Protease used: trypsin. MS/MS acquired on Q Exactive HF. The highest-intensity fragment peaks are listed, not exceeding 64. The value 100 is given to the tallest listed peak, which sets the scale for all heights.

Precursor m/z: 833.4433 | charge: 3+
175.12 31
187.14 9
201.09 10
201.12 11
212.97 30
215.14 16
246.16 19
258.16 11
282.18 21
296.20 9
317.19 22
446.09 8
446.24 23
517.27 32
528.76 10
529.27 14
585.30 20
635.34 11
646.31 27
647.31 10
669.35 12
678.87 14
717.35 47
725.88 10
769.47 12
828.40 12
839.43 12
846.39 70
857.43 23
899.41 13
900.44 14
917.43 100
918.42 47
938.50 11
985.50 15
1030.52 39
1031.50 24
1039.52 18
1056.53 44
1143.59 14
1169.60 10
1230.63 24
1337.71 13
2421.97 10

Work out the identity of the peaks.
917.43 [y9]; 846.39 [y8]; 717.35 [y7]; 1056.53 [b12]; 1030.52 [y10]; 517.27 [y5]; 175.12 [y1]; 646.31 [y6]; 1230.63 [y12]; 446.24 [y4]; 857.43 [b9]; 317.19 [y3]; 246.16 [y2]; 1039.52 [b12-NH3]; 215.14 [internal-LT]; 985.50 [b11]; 1143.59 [y11]; 1337.71 [b15-H2O]; 899.41 [y9-H2O]; 839.43 [b9-H2O]; 201.12 [internal-SL]; 1169.60 [b13]; 201.09 [internal-AE]; 187.14 [internal-LT-CO]

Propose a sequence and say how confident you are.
{"AGSLTAQEVGAALVSLLAEAEAEAAR": 0.99}